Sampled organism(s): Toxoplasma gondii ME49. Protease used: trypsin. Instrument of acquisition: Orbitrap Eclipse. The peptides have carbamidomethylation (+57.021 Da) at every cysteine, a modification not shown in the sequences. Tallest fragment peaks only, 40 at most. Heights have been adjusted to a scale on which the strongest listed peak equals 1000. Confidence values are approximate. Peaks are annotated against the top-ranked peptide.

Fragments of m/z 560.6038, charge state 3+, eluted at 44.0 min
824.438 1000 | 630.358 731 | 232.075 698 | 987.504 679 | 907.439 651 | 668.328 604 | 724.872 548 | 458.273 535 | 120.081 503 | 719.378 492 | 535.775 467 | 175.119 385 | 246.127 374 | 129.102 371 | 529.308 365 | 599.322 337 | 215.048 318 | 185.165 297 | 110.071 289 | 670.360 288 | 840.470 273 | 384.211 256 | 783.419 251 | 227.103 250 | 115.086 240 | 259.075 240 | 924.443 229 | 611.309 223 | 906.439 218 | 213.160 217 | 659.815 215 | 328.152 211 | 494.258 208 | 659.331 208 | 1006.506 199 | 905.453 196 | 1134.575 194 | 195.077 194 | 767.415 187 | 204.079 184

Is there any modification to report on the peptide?
No modification to report.

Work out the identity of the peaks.
* 110.071 = H immonium
* 120.081 = F immonium
* 175.119 = y1
* 204.079 = a2
* 232.075 = b2
* 384.211 = y7(2+)
* 458.273 = y4
* 494.258 = y9(2+)
* 529.308 = y5
* 611.309 = y11(2+)
* 630.358 = y6
* 659.331 = y12-18(2+)
* 659.815 = y12-17(2+)
* 668.328 = y12(2+)
* 724.872 = y13(2+)
* 767.415 = y7
* 824.438 = y8
* 987.504 = y9
* 1134.575 = y10

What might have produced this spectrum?
ACLNSFYGHTAPVSR (prob. 0.99)

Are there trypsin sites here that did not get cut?
Zero missed sites.

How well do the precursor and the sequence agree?
Expected m/z 560.6035; deviation +0.6 ppm.

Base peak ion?
The identity of the m/z 824.438 peak is y8: the last 8 residues (GHTAPVSR), charge 1+.

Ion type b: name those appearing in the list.
b2.